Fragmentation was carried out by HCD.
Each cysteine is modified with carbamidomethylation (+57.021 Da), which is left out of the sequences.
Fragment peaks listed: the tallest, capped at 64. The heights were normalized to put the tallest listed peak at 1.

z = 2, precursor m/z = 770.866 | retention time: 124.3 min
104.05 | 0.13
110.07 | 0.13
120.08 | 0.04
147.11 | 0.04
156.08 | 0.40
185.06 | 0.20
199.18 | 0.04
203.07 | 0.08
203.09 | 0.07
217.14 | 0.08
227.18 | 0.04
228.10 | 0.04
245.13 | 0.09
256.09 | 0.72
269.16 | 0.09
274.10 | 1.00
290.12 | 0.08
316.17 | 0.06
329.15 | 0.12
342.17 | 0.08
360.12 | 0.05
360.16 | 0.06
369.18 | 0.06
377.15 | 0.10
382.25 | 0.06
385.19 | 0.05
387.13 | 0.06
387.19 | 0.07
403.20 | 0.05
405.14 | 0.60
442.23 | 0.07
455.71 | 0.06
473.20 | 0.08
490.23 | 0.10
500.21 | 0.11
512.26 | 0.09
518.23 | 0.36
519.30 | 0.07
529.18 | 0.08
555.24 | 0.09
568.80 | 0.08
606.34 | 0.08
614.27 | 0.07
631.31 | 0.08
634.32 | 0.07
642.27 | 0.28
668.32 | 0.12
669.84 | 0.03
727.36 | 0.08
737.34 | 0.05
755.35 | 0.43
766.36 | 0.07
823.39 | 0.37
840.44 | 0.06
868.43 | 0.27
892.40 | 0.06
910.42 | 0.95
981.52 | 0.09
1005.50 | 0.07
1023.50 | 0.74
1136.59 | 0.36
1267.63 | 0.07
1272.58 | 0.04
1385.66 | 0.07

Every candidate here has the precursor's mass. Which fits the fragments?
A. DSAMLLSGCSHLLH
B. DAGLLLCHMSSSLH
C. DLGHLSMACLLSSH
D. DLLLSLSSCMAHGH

The answer is DSAMLLSGCSHLLH, option A.

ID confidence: 99%
Peak annotations:
y1 +H: 156.08
y2 +L: 269.16
y3 +L: 382.25
y4 +H: 519.30
y5 +S: 606.34
y6 +C: 766.36
y7 +G: 823.39
y8 +S: 910.42
y8^2: 455.71
y9 +L: 1023.50
y9^2: 512.26
y10 +L: 1136.59
y10^2: 568.80
y11 +M: 1267.63
y11^2: 634.32
y12^2 +A: 669.84
b2 +DS: 203.07
b3 +A: 274.10
b4 +M: 405.14
b5 +L: 518.23
b6 +L: 631.31
b12: 1272.58
b13 +L: 1385.66
y8-H2O: 892.40
y9-H2O: 1005.50
b2-H2O: 185.06
b3-H2O: 256.09
b4-H2O: 387.13
b5-H2O: 500.21
a4: 377.15
a5: 490.23
int LL-CO: 199.18
int AM: 203.09
int ML-CO: 217.14
int LL: 227.18
int ML: 245.13
int SAM: 290.12
int AML: 316.17
int SAML: 403.20
immonium M: 104.05
immonium H: 110.07